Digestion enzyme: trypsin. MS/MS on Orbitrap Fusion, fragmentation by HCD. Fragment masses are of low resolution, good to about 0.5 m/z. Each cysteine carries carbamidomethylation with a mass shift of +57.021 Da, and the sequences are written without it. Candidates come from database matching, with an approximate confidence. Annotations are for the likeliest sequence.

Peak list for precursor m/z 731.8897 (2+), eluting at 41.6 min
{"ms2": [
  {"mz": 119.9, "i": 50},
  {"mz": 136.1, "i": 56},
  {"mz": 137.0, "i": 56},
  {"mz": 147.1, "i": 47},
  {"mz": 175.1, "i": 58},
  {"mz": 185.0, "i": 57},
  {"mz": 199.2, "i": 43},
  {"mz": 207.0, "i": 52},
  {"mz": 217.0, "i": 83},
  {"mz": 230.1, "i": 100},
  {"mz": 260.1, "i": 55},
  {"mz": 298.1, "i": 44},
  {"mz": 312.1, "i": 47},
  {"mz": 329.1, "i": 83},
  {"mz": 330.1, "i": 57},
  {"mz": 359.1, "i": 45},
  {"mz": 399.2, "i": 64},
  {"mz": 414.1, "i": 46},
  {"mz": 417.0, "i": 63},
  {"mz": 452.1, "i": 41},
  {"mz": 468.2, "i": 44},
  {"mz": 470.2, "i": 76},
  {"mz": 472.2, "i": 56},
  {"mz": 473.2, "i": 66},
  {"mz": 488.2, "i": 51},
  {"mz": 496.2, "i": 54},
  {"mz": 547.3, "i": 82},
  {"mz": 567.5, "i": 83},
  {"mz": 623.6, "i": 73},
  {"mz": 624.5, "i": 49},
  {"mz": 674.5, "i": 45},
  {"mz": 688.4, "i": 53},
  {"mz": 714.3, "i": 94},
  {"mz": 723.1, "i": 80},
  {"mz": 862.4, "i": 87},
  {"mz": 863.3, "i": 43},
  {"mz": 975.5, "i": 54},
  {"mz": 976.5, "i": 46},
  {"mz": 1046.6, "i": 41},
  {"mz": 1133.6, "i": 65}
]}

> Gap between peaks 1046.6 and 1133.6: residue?
For a gap of 87.0, the match is serine (S), with residue mass 87.0.

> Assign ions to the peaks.
y1-H2O: 137.0
b2: 217.0
b3-H2O: 312.1
b5-H2O: 470.2
b5: 488.2
y4: 496.2
y10++: 567.5
y12++: 674.5
p-H2O++: 723.1
y7: 862.4
y7 iso1: 863.3
y8: 975.5
y9: 1046.6
y10: 1133.6

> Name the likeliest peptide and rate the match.
1. DTISAITHQLNNK(+8) (firm, 99%)